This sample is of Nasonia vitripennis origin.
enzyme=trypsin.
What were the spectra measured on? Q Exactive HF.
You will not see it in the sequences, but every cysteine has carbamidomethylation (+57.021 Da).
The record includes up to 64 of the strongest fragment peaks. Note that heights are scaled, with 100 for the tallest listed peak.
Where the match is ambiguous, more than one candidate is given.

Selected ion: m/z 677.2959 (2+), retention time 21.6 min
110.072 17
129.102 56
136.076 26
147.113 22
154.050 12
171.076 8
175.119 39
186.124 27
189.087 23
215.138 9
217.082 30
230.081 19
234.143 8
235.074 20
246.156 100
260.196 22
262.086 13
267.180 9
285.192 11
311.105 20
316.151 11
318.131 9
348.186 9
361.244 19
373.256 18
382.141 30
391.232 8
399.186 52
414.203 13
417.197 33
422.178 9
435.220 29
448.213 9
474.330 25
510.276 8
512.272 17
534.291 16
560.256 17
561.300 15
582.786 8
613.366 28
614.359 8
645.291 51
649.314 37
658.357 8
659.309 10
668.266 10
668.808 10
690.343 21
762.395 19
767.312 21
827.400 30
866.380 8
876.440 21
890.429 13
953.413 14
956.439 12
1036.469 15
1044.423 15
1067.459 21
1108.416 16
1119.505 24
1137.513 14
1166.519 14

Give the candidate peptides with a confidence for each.
SM[+15.9949]YEHELSDAR
How sure: 90%

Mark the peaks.
110.07 H immonium
136.08 Y immonium
171.08 b2-CH4SO
175.12 y1
235.07 b2
246.16 y2
316.15 int(LSD)
414.20 y7(2+)
448.21 y4
560.26 y9(2+)
561.30 y5
645.29 prec-CH4SO(2+)
690.34 y6
827.40 y7
956.44 y8
1044.42 b9-CH4SO
1108.42 b9
1119.51 y9
Looks chimeric with: SETCNIDVSNSK [z=2] - y1 147.11, b2 217.08, y2 234.14, b3 318.13, y3 348.19, y4 435.22, y5 534.29, y6 649.31, y7 762.40, y8 876.44, y9 1036.47, y10 1137.51